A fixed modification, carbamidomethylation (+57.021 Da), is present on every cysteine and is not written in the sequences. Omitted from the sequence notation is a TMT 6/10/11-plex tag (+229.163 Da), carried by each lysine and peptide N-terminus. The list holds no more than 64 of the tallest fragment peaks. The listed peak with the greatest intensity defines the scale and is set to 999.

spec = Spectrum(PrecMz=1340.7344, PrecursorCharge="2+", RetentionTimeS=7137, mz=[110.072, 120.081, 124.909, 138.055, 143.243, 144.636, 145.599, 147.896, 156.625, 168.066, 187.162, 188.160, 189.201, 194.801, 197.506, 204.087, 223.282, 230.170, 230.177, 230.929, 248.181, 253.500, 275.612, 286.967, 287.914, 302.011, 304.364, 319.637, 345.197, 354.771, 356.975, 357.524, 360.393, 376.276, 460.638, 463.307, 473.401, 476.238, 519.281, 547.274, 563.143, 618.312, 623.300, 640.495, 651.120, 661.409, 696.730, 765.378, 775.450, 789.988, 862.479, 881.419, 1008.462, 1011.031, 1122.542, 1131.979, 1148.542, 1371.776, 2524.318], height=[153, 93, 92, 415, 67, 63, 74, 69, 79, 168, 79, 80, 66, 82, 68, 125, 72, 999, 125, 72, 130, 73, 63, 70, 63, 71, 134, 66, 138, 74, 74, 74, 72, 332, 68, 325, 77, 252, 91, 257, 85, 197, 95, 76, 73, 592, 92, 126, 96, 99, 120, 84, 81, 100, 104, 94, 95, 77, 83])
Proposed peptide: DMAAFNERPIIFALSNPTSK (very strong, 99%)
Mods: only the fixed ones; Chemical formula: C115[13C]8H196N28[15N]2O34S; Precursor error: +3.1 ppm; Intensity explained: 47%; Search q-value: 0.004; Protein's organism: Homo sapiens; Order taken from the database: N6-E7, R8-L14, P17-T18
Assignments: 120.08 [imm. F], 230.17 [tag ion], 345.20 [b1], 376.28 [y1], 463.31 [y2], 476.24 [b2], 519.28 [a3], 547.27 [b3], 618.31 [b4], 661.41 [y4], 765.38 [b5], 775.45 [y5], 862.48 [y6], 1008.46 [b7]

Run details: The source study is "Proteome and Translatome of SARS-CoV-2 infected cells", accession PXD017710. The specimen is from Homo sapiens. Sample details: run type: fraction series; material: cells; fraction: 7. The digest was prepared with trypsin. Mass spectrometer Q Exactive HF, fragmentation HCD.